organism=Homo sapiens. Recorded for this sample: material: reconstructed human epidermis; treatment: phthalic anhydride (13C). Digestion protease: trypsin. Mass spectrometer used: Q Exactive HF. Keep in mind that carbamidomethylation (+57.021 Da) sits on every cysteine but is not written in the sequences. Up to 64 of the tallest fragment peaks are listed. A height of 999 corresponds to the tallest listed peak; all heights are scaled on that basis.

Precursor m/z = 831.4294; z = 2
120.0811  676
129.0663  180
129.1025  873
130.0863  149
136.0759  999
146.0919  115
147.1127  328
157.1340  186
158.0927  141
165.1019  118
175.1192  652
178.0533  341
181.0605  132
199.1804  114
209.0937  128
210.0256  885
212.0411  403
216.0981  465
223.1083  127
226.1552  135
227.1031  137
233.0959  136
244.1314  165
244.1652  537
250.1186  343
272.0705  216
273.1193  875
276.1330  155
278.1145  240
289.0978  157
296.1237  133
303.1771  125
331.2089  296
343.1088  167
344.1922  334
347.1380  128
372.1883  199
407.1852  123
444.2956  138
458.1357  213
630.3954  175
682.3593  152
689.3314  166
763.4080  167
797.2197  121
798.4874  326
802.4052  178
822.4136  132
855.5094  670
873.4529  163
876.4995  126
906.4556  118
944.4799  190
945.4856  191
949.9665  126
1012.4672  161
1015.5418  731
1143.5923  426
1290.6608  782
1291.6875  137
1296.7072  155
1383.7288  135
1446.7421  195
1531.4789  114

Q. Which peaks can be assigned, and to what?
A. 120.0811 imm. F, 158.0927 y1-NH3, 175.1192 y1, 216.0981 b2, 273.1193 b3, 331.2089 y3, 344.1922 a4, 372.1883 b4, 444.2956 y4, 630.3954 y6, 798.4874 y8, 822.4136 p-H2O++, 855.5094 y9, 1015.5418 y10, 1143.5923 y11, 1290.6608 y12, 1446.7421 y14

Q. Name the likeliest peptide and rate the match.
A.
  SQGVFQCGPASVIGVR [99%]

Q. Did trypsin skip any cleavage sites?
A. None were missed.